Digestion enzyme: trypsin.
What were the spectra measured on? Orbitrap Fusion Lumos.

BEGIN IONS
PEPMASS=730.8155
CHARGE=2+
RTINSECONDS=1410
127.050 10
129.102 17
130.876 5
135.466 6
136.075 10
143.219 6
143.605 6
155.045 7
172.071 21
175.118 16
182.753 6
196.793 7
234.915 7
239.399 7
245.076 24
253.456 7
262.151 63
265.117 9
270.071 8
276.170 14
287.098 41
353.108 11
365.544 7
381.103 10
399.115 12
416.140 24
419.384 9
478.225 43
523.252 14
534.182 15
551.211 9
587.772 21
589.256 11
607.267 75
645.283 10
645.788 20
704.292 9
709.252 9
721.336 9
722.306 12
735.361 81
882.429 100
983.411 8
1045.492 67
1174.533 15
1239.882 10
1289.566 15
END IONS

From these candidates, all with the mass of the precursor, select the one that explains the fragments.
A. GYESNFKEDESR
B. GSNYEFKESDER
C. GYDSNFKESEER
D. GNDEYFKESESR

Choose D, GNDEYFKESESR. Matching the b and y ions to the spectrum gives 3 for A, 2 for B, 1 for C and 16 for D.

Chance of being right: 99%
Fragment ions: {"136.075": "immonium Y", "155.045": "b2-NH3", "172.071": "b2", "175.118": "y1", "245.076": "int. DE", "262.151": "y2", "270.071": "b3-NH3", "276.170": "int. FK", "287.098": "b3", "399.115": "b4-NH3", "416.140": "b4", "478.225": "y4", "523.252": "y8++", "587.772": "y9++", "589.256": "y5-H2O", "607.267": "y5", "645.283": "y10++", "722.306": "precursor-NH3++", "735.361": "y6", "882.429": "y7", "983.411": "b8", "1045.492": "y8", "1174.533": "y9", "1289.566": "y10"}